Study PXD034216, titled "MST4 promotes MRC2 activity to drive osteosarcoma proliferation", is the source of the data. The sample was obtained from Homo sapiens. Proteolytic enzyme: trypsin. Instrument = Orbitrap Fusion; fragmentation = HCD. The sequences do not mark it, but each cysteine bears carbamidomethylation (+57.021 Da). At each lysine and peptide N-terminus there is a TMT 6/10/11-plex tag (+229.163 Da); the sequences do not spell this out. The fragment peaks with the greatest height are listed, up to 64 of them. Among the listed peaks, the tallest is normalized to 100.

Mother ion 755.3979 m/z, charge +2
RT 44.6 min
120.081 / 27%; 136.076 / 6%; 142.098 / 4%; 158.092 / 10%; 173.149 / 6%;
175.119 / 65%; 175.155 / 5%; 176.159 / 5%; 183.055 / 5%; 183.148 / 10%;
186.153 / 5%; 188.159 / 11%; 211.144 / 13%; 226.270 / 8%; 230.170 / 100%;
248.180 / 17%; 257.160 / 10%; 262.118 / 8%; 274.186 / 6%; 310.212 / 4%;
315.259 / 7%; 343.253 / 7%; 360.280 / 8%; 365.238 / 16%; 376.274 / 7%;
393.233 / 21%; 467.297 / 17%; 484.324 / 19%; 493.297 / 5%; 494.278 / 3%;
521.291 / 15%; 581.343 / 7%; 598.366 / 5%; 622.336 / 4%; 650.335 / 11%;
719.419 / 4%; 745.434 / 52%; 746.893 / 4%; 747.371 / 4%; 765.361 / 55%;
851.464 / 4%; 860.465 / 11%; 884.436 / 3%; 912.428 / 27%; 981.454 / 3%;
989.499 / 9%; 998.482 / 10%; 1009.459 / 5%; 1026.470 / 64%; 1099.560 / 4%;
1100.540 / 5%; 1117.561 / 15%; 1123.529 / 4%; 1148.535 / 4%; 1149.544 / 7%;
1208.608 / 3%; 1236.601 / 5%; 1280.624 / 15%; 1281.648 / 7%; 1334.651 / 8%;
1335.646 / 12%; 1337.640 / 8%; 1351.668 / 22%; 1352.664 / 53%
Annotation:
175.119: y1 +R
274.186: y2 +V
484.324: y4 +PL
598.366: y5 +N
745.434: y6 +F
860.465: y7 +D
989.499: y8 +E
1117.561: y9 +Q
393.233: b1 +Y
521.291: b2 +Q
650.335: b3 +E
765.361: b4 +D
912.428: b5 +F
1026.470: b6 +N
1123.529: b7 +P
1236.601: b8 +L
158.092: y1-NH3
257.160: y2-NH3
467.297: y4-NH3
581.343: y5-NH3
1099.560: y9-H2O
1100.540: y9-NH3
365.238: a1
493.297: a2
622.336: a3
884.436: a5
998.482: a6
1208.608: a8
183.148: int. PL-CO
211.144: int. PL
262.118: int. FN
310.212: int. PLV
120.081: immonium F
136.076: immonium Y
230.170: intact tag
Top candidate: YQEDFNPLVR (confident)
Mods: only the fixed ones | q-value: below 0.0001 | From protein: Queuine tRNA-ribosyltransferase accessory subunit 2 (QTRT2, Q9H974) | Taxon: Homo sapiens | Observed mass: 1508.781 Da | Residues whose order the peaks leave open: none